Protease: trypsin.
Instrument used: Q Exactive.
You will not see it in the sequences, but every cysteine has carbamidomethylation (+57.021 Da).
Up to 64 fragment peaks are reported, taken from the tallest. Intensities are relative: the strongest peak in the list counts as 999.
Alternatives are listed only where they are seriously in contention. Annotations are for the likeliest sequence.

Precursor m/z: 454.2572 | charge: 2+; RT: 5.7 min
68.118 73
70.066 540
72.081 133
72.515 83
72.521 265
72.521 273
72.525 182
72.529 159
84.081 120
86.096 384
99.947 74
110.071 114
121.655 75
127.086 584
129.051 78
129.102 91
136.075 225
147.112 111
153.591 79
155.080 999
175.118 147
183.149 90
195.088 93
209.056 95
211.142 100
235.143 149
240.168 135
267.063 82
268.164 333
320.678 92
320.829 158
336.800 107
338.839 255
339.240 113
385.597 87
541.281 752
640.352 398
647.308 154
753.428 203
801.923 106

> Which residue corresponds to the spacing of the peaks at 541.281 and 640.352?
Gap of 99.071 observed, consistent with residue mass 99.068 for valine (V).

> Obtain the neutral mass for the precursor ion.
906.500 Da. Working: subtract the proton mass 1.00728 from the m/z, then multiply by 2.

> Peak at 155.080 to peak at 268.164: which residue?
Here the gap is 113.084, a match for leucine or isoleucine (L/I) with its residue mass of 113.084.

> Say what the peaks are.
P immonium: 70.07
V immonium: 72.08
L/I immonium: 86.10
H immonium: 110.07
a2: 127.09
b2: 155.08
y1: 175.12
int(PL-28): 183.15
int(GH): 195.09
int(PL): 211.14
a3: 240.17
b3: 268.16
y6^2: 320.68
y5: 541.28
y6: 640.35
y7: 753.43

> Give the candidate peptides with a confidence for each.
GPLVGHTAR (confident, 99%)